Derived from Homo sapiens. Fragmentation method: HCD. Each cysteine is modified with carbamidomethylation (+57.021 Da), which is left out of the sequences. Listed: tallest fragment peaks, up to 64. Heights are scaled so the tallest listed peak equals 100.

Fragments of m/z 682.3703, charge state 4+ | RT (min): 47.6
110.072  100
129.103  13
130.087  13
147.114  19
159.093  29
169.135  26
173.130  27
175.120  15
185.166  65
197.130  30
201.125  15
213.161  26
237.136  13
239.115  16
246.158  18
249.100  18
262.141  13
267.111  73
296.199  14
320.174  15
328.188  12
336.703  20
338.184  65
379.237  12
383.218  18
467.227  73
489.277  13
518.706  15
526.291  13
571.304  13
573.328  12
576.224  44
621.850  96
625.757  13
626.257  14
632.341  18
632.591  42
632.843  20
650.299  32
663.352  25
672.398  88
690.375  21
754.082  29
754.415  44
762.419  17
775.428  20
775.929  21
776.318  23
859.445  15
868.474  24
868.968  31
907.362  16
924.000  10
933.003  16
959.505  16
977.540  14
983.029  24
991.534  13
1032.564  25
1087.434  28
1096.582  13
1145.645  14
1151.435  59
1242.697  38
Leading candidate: TVHEPVVTQWAVHPPAPAHPSLLDK
Confidence: 99%
Mods: none
Formula: C126H192N34O34
Calculated monoisotopic mass: 2725.4340 Da
Error: +6.6 ppm
Explained intensity: 74%
Bond coverage: 15 of 24
Protein match: IQ domain-containing protein N (IQCN, Q9H0B3)
Protein positions: 22-46
Organism: Homo sapiens
Residues whose order the peaks leave open: T1-V2, P5-V6, T8-Q9, A11-V12, P15-A16, P17-A18, P20-L23
Identified fragments: 110.072 [Imm-H] | 129.103 [y1-H2O] | 130.087 [y1-NH3] | 147.114 [y1] | 159.093 [Imm-W] | 169.135 [internal-PV-CO] | 173.130 [a2] | 197.130 [internal-PV] | 201.125 [b2] | 237.136 [internal-VH] | 239.115 [internal-HE-CO] | 249.100 [internal-HE-H2O] | 262.141 [y2] | 267.111 [internal-HE] | 296.199 [internal-PVV] | 320.174 [b3-H2O] | 328.188 [y6-NH3++] | 336.703 [y6++] | 338.184 [b3] | 467.227 [b4] | 489.277 [y9++] | 526.291 [internal-PSLLD] | 571.304 [internal-PPAPAH] | 573.328 [y11++] | 621.850 [y12++] | 632.341 [y23++++] | 632.591 [y23++++ iso1] | 632.843 [y23++++ iso2] | 663.352 [b6] | 672.398 [y6] | 690.375 [y13++] | 754.082 [y21+++] | 754.415 [y21+++ iso1] | 762.419 [b7] | 775.428 [y15++] | 775.929 [y15++ iso1] | 868.474 [y16++] | 868.968 [y16++ iso1] | 959.505 [b18++] | 977.540 [y9] | 983.029 [y18++] | 991.534 [b9] | 1032.564 [y19++] | 1145.645 [y11] | 1242.697 [y12]